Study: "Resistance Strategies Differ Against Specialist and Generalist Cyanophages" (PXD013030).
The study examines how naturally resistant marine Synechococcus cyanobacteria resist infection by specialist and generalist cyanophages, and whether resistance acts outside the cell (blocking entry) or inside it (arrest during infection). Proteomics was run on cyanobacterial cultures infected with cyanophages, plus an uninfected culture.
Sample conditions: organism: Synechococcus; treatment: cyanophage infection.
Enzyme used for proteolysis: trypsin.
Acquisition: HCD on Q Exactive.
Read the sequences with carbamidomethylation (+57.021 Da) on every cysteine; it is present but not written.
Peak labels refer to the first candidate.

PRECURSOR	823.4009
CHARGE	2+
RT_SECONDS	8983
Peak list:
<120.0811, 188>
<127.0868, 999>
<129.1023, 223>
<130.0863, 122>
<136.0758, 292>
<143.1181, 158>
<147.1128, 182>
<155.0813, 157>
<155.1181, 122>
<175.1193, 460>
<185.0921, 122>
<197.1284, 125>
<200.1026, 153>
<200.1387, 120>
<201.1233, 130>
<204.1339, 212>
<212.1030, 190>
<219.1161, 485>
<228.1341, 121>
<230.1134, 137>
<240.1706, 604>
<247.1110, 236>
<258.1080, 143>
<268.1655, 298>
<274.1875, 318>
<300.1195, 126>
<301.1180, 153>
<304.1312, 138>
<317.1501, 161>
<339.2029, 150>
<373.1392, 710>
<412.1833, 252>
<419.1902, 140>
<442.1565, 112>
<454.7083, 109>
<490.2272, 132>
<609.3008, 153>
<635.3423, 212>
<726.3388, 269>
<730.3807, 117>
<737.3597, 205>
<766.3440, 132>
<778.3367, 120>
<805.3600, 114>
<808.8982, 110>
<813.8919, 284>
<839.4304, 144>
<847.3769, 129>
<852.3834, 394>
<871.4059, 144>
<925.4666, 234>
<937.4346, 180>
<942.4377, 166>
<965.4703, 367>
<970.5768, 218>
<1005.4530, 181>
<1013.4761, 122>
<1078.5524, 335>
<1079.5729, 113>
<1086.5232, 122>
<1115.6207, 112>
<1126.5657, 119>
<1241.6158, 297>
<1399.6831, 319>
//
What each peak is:
175.12  y1+ +R
274.19  y2+ +V
609.30  y5+ +GYD
737.36  y6+ +Q
852.38  y7+ +D
965.47  y8+ +I
1078.55  y9+ +L
1241.62  y10+ +Y
1399.68  y12+ +GT
247.11  b2+ +M[Oxidation]V
304.13  b3+ +G
219.12  a2+
136.08  imm. Y
Best candidate: M[Oxidation]VGTYLIDQGYDVR
How sure: firm, 99%
Runners-up: n/a
Formula: C72H112N18O24S; Calculated monoisotopic mass: 1644.7818 Da; Intensity explained: 29%; Cleavages seen: 10 of 13; Observed mass: 1644.787 Da; Stretches of unproven order: M1-V2, G10-D12